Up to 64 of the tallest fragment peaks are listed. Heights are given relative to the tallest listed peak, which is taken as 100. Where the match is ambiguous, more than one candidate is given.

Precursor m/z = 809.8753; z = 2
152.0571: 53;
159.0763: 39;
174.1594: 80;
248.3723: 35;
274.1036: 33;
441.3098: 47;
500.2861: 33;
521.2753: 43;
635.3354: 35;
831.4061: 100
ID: SADEGQTVFYTC[Carbamidomethyl]LK [90%]
Calculated mass: 1617.7345 Da
Mass error: +1.0 ppm
Bonds covered: 4 of 13
Protein match: DNA-directed RNA polymerase subunit (rpoa-12, O17587)
Residues: 97-110
Observed mass: 1617.736 Da
Stretches of unproven order: S1-A2, E4-V8, F9-Y10, T11-K14
Marked peaks: b(2) at 159.0763; b(3) at 274.1036; y(4) at 521.2753; y(6) at 831.4061

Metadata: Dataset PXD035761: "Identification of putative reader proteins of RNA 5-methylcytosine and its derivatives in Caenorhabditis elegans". Organism of origin: Caenorhabditis elegans. Conditions of this sample: material: whole worm lysate, RNA bait pulldown; time: gravid adult; medium: NGM plates with E. coli HB101. The peptides result from digestion with trypsin. The mass spectrometer was Q Exactive. Note that fragments of known charge are reported as if singly charged.